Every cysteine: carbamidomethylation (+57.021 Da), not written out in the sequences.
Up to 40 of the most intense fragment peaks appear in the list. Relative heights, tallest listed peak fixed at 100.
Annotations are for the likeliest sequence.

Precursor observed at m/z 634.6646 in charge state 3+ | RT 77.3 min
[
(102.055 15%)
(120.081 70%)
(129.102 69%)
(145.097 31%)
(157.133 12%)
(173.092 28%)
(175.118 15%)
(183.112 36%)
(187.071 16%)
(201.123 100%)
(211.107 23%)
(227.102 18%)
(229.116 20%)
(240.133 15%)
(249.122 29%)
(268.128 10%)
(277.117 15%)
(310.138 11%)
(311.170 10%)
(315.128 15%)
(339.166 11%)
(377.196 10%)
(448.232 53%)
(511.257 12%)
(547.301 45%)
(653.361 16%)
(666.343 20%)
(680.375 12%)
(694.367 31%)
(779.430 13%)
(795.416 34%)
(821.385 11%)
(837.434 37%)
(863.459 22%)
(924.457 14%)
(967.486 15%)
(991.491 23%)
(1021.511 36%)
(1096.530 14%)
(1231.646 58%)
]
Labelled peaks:
mz,ion
175.118,y1 +R
377.196,y3 +MA
448.232,y4 +A
547.301,y5 +V
694.367,y6 +F
795.416,y7 +T
924.457,y8 +E
1021.511,y9 +P
511.257,y9²⁺
1231.646,y11 +PL
680.375,y12²⁺ +K
837.434,y16²⁺
229.116,b2 +EV
211.107,b2-H2O
268.128,b3-H2O
339.166,b4-H2O
863.459,b9-H2O
102.055,a1
201.123,a2
187.071,int GE
227.102,int PE
249.122,int TF
315.128,int GAGE
120.081,imm. F
Leading candidate: EVGAGEKPLPETFVAMAR
Confidence in the match: 99%
Chemical formula: C84H136N22O26S | Matched intensity: 68% | Species: Marchantia polymorpha | Measured neutral mass: 1900.972 Da
Another precursor seems to contribute: TAEGMISFVEGK, 2+, precursor 634.81. Ions: b2 173.092, y6 666.343, y7 779.430, y9 967.486, y10 1096.530

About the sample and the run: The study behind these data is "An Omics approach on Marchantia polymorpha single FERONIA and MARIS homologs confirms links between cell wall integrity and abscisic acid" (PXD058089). Organism of origin: Marchantia polymorpha. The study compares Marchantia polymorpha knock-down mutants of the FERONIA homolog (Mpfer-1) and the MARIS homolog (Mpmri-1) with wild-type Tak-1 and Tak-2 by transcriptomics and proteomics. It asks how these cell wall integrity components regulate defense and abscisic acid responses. Sample details: run type: fraction series; material: thallus with rhizoids; pooled conditions: Tak-1, Tak-2, Mpfer-1, Mpmri-1; extract: strong cation exchange fractionation; fraction: SCX fraction 7. Proteolysis: trypsin. Spectra were acquired by HCD fragmentation; the instrument was Q Exactive Plus.